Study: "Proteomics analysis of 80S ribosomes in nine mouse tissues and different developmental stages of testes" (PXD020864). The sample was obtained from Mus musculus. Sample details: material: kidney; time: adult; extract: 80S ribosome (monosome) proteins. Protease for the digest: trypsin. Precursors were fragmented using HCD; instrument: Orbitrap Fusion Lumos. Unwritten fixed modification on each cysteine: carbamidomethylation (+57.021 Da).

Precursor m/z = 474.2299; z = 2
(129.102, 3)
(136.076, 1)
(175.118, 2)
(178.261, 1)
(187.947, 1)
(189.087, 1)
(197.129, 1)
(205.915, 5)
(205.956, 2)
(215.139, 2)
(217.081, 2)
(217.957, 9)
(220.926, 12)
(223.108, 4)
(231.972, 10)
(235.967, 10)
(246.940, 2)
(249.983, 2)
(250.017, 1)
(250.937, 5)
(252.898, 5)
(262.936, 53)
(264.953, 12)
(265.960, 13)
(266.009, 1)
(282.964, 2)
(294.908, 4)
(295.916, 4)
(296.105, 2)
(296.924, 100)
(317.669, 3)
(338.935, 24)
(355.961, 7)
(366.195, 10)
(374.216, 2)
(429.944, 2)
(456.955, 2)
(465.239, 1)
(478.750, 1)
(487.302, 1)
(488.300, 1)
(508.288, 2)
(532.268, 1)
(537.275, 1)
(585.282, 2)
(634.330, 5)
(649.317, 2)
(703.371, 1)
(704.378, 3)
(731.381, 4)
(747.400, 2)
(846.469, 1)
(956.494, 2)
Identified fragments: 175.118 = y1+ +R | 537.275 = y4+ +TFN | 634.330 = y5+ +P | 317.669 = y5++ | 731.381 = y6+ +P | 366.195 = y6++ | 217.081 = b2+ +TD | 189.087 = a2+
Possible peptides:
- TDPPTFNR (0.90)
Monoisotopic mass: 946.4508 Da; Mass error: -5.9 ppm; Cleavages seen: 4 of 7; Protein match: V-type proton ATPase 116 kDa subunit a 4 (Atp6v0a4, Q920R6); Measured neutral mass: 946.445 Da; Stretches of unproven order: T1-D2, T5-N7